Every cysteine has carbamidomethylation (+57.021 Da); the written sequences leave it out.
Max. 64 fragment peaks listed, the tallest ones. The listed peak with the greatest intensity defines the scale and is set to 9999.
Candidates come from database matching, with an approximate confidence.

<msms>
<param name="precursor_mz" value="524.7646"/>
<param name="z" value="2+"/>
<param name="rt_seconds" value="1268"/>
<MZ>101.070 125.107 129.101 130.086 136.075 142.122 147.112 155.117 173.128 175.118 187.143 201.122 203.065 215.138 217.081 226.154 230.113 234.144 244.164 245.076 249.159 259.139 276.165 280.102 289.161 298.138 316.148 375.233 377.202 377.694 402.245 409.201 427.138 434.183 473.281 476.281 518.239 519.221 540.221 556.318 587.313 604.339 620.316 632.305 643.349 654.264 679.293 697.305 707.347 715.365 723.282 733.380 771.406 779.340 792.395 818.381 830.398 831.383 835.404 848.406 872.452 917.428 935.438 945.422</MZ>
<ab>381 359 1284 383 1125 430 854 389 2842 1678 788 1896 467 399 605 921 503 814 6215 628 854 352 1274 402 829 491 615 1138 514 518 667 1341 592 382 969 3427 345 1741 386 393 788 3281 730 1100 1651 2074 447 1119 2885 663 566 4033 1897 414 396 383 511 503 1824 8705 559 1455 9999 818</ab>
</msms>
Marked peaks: 175.12 y1 | 276.17 y2 | 375.23 y3 | 476.28 y4 | 604.34 y5 | 733.38 y6 | 848.41 y7 | 935.44 y8 | 201.12 b2 | 316.15 b3 | 259.14 y2-NH3 | 587.31 y5-NH3 | 715.37 y6-H2O | 830.40 y7-H2O | 831.38 y7-NH3 | 917.43 y8-H2O | 298.14 b3-H2O | 173.13 a2 | 203.07 SD internal | 217.08 DE-CO internal | 230.11 QT internal | 245.08 DE internal | 101.07 Q immonium
Ranking: {"LSDEQTVTR": "99%"}
Elemental formula: C42H73N13O18
Calculated mass: 1047.5197 Da
Backbone bonds with an ion: 8 of 8
Neutral mass: 1047.515 Da
Termini: one end was not made by the enzyme
Stretches of unproven order: none

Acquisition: Digestion protease: trypsin. How were the spectra acquired? On Orbitrap Fusion Lumos, using HCD.